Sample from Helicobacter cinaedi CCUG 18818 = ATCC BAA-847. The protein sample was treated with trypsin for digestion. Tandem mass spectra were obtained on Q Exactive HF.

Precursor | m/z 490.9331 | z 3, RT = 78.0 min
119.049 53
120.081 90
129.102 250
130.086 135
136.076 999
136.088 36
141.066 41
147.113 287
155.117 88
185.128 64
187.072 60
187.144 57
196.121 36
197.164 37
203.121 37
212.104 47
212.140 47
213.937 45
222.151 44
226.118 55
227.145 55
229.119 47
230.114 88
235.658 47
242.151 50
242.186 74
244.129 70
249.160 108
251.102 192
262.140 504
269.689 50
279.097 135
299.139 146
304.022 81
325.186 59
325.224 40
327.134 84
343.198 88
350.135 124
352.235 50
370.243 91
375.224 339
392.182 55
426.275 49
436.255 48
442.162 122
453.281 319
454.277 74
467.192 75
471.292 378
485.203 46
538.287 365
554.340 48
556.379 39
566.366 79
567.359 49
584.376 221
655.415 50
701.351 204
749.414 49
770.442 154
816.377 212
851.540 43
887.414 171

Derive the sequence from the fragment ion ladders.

Converting the precursor at m/z 490.9331 (3+) to neutral mass gives 1469.777 Da.

y ions, from the C-terminus, starting at water plus a proton (19.018):
y1 147.113: +128.095 = K
y2 262.140: +115.027 = D
y3 375.224: +113.084 = L/I
y4 538.287: +163.063 = Y
y5 701.351: +163.064 = Y
y6 816.377: +115.026 = D
y7 887.414: +71.037 = A
Difference between MH+ and the last y ion: 583.37 = a stretch of undetermined residues

b series, N-terminal end first, starting from the mass of a proton (1.007):
b2 242.186: +241.179 = maybe K + L/I; order not shown
b3 370.243: +128.057 = Q
b4 471.292: +101.049 = T
b5 584.376: +113.084 = L/I
b6 655.415: +71.039 = A
b7 770.442: +115.027 = D

From these steps alone: <gap 241.179>QTLADYYLDK. L = Leu or Ile.

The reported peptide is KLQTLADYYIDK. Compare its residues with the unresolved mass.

The gap of 241.179 is KL, calculated 241.179.
Total: 1469.777 Da calculated, 1469.777 Da from the precursor.

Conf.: firm
Fragment ions: 136.076: Imm-Y, 262.140: y2, 471.292: b4, 538.287: y4, 375.224: y3, 453.281: b4-H2O, 147.113: y1, 129.102: y1-H2O, 584.376: b5, 816.377: y6, 701.351: y5, 251.102: internal DY-CO, 887.414: y7, 770.442: b7, 299.139: internal YY-CO, 130.086: y1-NH3, 279.097: internal DY, 350.135: internal ADY, 442.162: internal DYY, 370.243: b3, 343.198: internal LQT, 230.114: internal QT, 327.134: internal YY, 566.366: b5-H2O, 242.186: b2, 244.129: y2-H2O, 185.128: internal LA, 187.072: internal AD, 325.186: internal LQT-H2O, 392.182: internal YID, 227.145: b4-H2O 2+, 352.235: b3-H2O, 242.151: internal LQ, 655.415: b6, 229.119: internal ID, 212.104: internal QT-H2O, 556.379: a5